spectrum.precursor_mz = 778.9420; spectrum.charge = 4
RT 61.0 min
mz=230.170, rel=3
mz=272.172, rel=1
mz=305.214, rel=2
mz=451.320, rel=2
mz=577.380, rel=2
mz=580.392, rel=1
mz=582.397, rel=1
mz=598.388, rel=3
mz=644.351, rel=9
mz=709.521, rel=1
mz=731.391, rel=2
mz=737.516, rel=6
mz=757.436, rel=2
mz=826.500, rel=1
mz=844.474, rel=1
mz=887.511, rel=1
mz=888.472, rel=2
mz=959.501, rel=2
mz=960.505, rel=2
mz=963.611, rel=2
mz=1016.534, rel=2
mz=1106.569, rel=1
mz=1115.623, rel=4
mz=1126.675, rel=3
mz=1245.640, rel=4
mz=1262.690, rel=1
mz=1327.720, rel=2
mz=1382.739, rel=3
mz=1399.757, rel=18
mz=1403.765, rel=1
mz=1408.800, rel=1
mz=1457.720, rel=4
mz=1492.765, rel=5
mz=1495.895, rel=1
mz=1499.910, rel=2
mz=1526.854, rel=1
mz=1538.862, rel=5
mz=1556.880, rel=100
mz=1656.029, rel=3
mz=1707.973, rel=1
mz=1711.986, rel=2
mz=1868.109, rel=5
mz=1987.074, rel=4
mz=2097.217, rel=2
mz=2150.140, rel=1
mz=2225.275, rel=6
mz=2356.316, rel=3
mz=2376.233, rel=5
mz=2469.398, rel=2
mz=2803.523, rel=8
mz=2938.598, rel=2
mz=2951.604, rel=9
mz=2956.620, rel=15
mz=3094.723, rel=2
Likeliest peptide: (tmtpro)-K(tmtpro)PEYPK(tmtpro)PDTQQMIPFQPR
Probability: 99%
Modified residues: a TMTpro tag on the N-terminus, a TMTpro tag on K1 and a TMTpro tag on K6
Formula: C124[13C]21H229N29[15N]6O37S
Matched intensity: 60%
Protein match: Cleavage stimulation factor subunit 3 (Cstf3, F1M4W7)
Location: 578-595
Labelled peaks: 272.172 y2 | 305.214 tag ion | 644.351 y5 | 709.521 a1 | 737.516 b1 | 757.436 y6 | 888.472 y7 | 963.611 b3 | 1016.534 y8 | 1126.675 b4 | 1245.640 y10 | 1457.720 y12 | 1556.880 prec++ | 1656.029 b6 | 1868.109 b8 | 1987.074 y14 | 2097.217 b10 | 2150.140 y15 | 2225.275 b11 | 2356.316 b12 | 2376.233 y17 | 2469.398 b13

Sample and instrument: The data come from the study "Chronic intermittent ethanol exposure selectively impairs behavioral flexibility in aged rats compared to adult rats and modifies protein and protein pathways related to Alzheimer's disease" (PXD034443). In terms of species, the sample is from Rattus norvegicus. Experimental condition: material: hippocampus; time: young adult (8 weeks old at start); tmt mix: ethanol gavage and water gavage rats; fraction: 14. Proteins were cut into peptides with trypsin. For these measurements the instrument was Q Exactive HF.